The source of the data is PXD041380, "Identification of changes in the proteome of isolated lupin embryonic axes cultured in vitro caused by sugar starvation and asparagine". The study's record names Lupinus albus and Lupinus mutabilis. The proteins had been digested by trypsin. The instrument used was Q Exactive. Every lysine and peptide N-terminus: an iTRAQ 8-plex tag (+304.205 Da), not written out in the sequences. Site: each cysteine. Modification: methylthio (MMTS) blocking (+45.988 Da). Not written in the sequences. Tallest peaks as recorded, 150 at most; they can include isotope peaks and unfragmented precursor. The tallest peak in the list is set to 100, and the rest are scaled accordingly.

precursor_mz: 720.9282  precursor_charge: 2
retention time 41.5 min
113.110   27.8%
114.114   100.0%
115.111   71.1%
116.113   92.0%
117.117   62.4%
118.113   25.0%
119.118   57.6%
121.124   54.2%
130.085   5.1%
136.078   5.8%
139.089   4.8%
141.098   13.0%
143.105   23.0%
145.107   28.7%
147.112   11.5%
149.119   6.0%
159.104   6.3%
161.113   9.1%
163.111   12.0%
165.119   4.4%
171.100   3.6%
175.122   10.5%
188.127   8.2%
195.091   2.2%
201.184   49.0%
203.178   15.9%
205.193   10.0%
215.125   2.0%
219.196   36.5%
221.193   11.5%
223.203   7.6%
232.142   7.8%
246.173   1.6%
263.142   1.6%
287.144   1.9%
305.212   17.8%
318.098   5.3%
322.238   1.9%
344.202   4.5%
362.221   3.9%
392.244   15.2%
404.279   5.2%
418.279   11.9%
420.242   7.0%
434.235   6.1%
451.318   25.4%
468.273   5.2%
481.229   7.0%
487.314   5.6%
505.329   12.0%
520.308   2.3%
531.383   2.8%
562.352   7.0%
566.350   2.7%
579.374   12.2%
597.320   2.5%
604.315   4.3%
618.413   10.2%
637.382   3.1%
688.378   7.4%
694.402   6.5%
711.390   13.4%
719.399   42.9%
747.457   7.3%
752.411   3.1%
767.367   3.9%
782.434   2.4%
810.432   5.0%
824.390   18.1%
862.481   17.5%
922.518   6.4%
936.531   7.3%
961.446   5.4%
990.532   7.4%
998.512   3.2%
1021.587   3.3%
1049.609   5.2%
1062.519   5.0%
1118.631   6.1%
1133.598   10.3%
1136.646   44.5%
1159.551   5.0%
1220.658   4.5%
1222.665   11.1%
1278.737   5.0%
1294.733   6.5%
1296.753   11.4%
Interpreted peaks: 113.110 (tag reporter), 114.114 (tag reporter), 115.111 (tag reporter), 116.113 (tag reporter), 117.117 (tag reporter), 118.113 (tag reporter), 119.118 (tag reporter), 305.212 (tag ion), 392.244 (b1+), 451.318 (y1+), 487.314 (b2-H2O+), 505.329 (b2+), 566.350 (y2+), 618.413 (b3+), 637.382 (y3+), 694.402 (y4+), 747.457 (b4+), 936.531 (y6+), 990.532 (b7+), 1049.609 (y7+)
Proposed peptide: SIIEGADK [99%]
Calculated monoisotopic mass: 1439.8445 Da | Mass error: -1.9 ppm | Matched intensity: 45% | Observed mass: 1439.842 Da | Order taken from the database: none